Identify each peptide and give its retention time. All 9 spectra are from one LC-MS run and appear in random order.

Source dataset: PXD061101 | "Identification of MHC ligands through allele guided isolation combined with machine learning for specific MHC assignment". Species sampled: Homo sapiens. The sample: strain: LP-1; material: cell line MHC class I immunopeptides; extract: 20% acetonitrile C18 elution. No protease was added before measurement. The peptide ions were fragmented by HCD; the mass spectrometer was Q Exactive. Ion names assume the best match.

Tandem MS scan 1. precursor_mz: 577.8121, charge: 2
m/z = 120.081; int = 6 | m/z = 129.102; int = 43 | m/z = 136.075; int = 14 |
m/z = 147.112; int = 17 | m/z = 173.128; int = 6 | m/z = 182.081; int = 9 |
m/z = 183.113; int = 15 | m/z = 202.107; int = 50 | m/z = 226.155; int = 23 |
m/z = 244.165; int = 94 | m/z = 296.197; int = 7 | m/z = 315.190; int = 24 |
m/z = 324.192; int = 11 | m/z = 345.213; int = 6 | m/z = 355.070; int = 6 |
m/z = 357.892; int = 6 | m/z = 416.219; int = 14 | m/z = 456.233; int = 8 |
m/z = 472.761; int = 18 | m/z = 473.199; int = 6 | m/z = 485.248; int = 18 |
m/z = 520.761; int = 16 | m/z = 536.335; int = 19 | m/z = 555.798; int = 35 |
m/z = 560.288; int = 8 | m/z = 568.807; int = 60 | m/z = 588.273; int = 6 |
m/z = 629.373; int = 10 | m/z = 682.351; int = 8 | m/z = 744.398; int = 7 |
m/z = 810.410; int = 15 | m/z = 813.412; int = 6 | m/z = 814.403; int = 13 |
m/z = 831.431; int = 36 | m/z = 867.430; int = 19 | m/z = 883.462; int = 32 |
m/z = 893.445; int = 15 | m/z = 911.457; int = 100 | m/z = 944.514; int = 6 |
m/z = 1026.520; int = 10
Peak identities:
147.11 y(1) +K
244.17 y(2) +P
345.21 y(3) +T
629.37 y(5) +RQ
315.19 y(5)++
744.40 y(6) +D
831.43 y(7) +S
416.22 y(7)++
944.51 y(8) +I
472.76 y(8)++
324.19 b(3) +(-17.03)-QVI
682.35 b(6) +SDR
810.41 b(7) +Q
911.46 b(8) +T
456.23 b(8)++
129.10 y(1)-H2O
226.16 y(2)-H2O
814.40 y(7)-NH3
893.45 b(8)-H2O
183.11 a(2)
296.20 a(3)
883.46 a(8)
568.81 precursor-H2O++
Possible identities: {"(-17.03)-QVISDRQTPK": "99%"}
Eluted at 20.8 min

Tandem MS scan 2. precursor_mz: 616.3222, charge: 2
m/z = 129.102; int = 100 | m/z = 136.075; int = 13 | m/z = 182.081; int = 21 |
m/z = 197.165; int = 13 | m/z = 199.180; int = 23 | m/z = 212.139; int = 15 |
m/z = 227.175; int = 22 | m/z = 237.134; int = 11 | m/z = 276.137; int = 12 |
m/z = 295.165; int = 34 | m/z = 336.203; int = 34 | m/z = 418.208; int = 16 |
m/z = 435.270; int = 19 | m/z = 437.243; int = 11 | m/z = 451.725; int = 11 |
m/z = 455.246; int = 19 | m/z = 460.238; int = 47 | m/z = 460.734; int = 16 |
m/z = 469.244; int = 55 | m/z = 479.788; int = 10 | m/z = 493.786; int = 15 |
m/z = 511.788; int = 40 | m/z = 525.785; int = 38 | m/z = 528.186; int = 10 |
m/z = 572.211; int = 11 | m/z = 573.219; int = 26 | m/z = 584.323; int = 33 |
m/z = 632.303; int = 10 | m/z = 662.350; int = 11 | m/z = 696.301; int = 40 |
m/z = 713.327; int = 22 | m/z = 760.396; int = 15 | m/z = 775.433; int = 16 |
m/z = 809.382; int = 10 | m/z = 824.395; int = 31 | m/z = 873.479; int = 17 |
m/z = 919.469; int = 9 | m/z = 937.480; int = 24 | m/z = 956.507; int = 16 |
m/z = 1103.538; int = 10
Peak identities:
182.08 y(1) +Y
295.17 y(2) +L
956.51 y(8)
1103.54 y(9) +M(+15.99)
276.14 b(2) +KM(+15.99)
696.30 b(6)
824.40 b(7) +K
937.48 b(8) +L
469.24 b(8)++
525.79 b(9)++ +L
775.43 y(7)-H2O
212.14 b(2)-CH4SO
632.30 b(6)-CH4SO
760.40 b(7)-CH4SO
873.48 b(8)-CH4SO
919.47 b(8)-H2O
460.24 b(8)-H2O++
460.73 b(8)-NH3++
584.32 precursor-CH4SO++
199.18 internal LL-CO
227.18 internal LL
136.08 Imm-Y
Possible identities: {"KM(+15.99)YDAAKLLY": "99%"}
Eluted at 42.8 min

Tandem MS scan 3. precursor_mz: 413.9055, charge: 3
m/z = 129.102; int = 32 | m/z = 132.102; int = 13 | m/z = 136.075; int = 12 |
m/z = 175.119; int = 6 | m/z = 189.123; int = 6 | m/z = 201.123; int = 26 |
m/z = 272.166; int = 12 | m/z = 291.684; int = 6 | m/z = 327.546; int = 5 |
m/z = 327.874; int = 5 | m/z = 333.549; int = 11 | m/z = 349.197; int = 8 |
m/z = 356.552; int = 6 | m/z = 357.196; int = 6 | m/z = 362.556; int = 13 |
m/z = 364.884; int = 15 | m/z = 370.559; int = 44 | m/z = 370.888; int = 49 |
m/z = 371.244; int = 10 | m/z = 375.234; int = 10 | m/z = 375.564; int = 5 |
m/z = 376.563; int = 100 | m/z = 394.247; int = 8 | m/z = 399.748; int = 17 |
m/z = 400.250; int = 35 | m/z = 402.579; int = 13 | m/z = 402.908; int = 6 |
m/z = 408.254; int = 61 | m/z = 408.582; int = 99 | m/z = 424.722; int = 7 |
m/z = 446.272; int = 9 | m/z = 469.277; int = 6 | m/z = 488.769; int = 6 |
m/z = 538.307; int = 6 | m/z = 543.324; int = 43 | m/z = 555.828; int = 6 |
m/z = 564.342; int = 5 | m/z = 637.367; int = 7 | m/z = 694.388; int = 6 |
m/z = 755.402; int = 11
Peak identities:
175.12 y(1) +R
375.23 y(3) +SL
446.27 y(4) +A
543.32 y(5) +P
272.17 y(5)++
755.40 y(7) +PD
375.56 y(10)+++ +LKK
291.68 b(5)++
349.20 b(6)++ +D
201.12 a(2)
Possible identities: {"DLKKPDPASLR": "99%"}
Eluted at 23.2 min

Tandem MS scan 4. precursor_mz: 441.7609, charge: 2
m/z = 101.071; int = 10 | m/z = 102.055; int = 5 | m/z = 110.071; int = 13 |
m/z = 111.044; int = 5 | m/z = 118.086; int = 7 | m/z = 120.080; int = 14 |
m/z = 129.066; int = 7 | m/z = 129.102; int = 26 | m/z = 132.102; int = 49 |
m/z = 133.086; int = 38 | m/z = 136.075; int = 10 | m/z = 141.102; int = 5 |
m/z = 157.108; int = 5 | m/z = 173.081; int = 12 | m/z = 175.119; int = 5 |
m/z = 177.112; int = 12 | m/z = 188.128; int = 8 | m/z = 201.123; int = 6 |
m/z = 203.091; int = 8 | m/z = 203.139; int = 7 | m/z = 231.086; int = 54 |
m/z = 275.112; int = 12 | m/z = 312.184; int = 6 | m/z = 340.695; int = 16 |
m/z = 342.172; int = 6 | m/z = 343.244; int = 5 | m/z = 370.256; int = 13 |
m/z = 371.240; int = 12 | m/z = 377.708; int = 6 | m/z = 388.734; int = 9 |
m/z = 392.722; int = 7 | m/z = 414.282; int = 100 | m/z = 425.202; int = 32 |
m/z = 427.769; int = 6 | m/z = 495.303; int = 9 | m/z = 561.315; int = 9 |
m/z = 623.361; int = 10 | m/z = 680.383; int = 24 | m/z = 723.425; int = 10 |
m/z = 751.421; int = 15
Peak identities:
132.10 y(1) +L
203.14 y(2) +A
495.30 b(5)
623.36 b(6) +Q
312.18 b(6)++
680.38 b(7) +G
340.70 b(7)++
751.42 b(8) +A
723.43 a(8)
101.07 Imm-Q
Possible identities: {"RPAGLQGAL": "98%"}
Eluted at 31.7 min

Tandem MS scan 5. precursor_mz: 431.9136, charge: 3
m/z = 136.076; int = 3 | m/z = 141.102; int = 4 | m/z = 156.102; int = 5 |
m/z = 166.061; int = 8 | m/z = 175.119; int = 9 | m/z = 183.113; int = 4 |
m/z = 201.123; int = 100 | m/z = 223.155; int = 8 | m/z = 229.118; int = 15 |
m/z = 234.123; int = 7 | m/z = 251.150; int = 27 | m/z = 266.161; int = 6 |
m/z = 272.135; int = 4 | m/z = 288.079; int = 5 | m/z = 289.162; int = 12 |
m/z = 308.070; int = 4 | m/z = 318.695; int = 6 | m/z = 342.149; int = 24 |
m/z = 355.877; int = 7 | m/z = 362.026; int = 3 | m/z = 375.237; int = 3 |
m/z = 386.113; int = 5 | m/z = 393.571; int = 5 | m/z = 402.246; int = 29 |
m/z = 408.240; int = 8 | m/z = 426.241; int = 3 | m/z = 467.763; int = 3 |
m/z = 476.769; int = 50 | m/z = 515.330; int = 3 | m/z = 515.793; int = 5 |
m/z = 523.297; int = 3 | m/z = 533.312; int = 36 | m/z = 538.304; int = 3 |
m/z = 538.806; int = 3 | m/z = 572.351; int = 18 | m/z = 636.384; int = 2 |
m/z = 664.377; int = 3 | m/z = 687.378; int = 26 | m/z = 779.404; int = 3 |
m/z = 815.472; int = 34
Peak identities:
175.12 y(1) +R
289.16 y(2) +N
402.25 y(3) +I
515.33 y(4) +I
572.35 y(5) +G
687.38 y(6) +D
815.47 y(7) +K
408.24 y(7)++
476.77 y(8)++ +H
533.31 y(9)++ +L
355.88 y(9)+++
393.57 y(10)+++ +I
229.12 b(2) +DI
779.40 b(7)
272.14 y(2)-NH3
467.76 y(8)-H2O++
201.12 a(2)
426.24 precursor-NH3+++
223.16 internal LH-CO
251.15 internal LH
266.16 internal HK
Possible identities: {"DILHKDGIINR": "99%"}
Eluted at 32.9 min

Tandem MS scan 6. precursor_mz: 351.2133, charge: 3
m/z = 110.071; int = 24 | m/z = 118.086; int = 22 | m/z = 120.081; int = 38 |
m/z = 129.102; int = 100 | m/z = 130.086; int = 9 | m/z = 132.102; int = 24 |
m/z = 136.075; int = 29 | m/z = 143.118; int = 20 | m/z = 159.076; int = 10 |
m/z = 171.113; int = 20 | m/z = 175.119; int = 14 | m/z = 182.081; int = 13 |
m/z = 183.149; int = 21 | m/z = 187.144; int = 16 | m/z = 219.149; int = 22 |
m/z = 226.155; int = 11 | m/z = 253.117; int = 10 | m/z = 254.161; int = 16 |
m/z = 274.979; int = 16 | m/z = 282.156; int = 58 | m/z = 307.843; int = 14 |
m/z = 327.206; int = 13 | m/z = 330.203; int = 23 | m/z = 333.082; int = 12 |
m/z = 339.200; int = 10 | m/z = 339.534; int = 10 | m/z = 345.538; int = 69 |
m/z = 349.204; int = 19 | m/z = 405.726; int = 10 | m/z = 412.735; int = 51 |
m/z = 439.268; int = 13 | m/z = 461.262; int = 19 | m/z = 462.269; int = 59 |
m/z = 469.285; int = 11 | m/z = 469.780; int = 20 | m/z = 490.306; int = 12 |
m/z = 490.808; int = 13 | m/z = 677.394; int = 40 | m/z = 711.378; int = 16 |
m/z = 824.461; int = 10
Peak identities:
132.10 y(1) +L
677.39 y(6)
339.20 y(6)++
824.46 y(7) +F
412.74 y(7)++
462.27 b(4)
345.54 precursor-NH3+++
120.08 Imm-F
Possible identities: {"KVFSKRSSL": "95%"}
Eluted at 4.6 min

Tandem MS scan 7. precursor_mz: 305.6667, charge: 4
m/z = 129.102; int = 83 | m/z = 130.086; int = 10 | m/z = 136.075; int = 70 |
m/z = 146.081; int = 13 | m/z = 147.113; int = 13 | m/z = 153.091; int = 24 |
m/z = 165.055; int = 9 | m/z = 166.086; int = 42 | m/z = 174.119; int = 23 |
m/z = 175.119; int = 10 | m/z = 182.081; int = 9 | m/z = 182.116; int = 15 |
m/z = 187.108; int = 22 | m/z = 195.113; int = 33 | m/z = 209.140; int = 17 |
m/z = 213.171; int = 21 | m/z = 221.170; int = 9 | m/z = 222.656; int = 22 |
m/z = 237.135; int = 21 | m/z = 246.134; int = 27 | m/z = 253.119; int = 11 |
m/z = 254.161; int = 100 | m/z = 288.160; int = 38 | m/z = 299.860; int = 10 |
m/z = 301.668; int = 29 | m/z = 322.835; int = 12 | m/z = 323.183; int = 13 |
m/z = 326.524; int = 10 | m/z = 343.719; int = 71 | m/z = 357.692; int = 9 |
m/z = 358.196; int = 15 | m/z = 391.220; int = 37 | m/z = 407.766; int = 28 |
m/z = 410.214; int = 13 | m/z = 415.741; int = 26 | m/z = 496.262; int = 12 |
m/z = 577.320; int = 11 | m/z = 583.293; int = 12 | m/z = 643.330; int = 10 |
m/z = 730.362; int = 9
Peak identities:
166.09 y(1) +F
253.12 y(2) +S
643.33 y(5) +PRH
730.36 y(6) +S
322.84 y(8)+++ +HV
254.16 b(2) +RP
391.22 b(3) +H
577.32 b(5) +VS
415.74 b(7)++ +PR
323.18 b(8)+++ +H
237.14 b(2)-NH3
187.11 b(3)-H2O++
Possible identities: {"RPHVSPRHSF": "99%"}
Eluted at 6.3 min

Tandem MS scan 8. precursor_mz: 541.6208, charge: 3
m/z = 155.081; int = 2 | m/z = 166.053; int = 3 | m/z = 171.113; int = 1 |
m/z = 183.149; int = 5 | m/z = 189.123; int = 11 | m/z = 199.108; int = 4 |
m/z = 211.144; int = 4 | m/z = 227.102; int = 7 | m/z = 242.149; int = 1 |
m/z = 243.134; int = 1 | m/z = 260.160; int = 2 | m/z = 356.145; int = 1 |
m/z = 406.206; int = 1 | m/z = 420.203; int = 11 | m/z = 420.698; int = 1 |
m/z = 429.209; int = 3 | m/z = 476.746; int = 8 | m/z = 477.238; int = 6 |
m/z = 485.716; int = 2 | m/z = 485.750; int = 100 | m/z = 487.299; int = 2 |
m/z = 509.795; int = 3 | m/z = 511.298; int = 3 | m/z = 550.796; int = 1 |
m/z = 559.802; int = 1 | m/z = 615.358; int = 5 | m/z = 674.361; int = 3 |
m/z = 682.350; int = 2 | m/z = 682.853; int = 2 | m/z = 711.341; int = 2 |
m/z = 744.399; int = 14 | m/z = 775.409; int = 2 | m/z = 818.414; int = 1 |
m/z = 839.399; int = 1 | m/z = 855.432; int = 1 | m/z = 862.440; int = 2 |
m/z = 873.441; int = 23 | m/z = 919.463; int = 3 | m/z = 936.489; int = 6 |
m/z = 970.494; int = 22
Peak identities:
189.12 y(2) +GL
260.16 y(3) +A
511.30 b(5)
674.36 b(6) +Y
775.41 b(7) +T
862.44 b(8) +S
919.46 b(9) +G
559.80 b(11)++ +KA
682.35 b(14)++ +SSA
171.11 y(2)-H2O
242.15 y(3)-H2O
550.80 b(11)-H2O++
682.85 b(14)++ 13C
Possible identities: {"SPRAVYTSGKASSAAGL": "99%"}
Eluted at 26.2 min

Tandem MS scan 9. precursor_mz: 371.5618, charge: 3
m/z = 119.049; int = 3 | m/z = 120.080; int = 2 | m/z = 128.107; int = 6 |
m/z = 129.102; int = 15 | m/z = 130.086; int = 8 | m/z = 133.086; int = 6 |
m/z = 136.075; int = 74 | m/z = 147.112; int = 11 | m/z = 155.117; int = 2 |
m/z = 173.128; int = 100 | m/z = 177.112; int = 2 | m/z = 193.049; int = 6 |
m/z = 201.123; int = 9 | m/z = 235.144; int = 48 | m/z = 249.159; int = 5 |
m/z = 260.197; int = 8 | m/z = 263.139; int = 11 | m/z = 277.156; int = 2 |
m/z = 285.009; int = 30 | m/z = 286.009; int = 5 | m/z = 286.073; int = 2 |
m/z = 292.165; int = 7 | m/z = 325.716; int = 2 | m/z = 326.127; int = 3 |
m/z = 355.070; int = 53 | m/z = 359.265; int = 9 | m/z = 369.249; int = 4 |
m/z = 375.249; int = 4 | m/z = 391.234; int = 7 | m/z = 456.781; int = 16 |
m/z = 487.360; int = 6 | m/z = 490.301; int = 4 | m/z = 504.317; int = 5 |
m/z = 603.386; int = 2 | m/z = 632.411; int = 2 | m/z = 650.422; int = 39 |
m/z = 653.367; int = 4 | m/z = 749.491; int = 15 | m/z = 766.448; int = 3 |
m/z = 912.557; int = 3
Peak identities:
147.11 y(1) +K
260.20 y(2) +L
359.27 y(3) +V
487.36 y(4) +K
650.42 y(5) +Y
325.72 y(5)++
749.49 y(6) +V
375.25 y(6)++
912.56 y(7) +Y
456.78 y(7)++
201.12 b(2) +SI
129.10 y(1)-H2O
130.09 y(1)-NH3
173.13 a(2)
235.14 internal YV-CO
249.16 internal IY-CO
263.14 internal YV
277.16 internal IY
292.17 internal YK
391.23 internal VYK
490.30 internal VYKV
504.32 internal YKVL
136.08 Imm-Y
Possible identities: {"SIYVYKVLK": "99%"}
Eluted at 44.8 min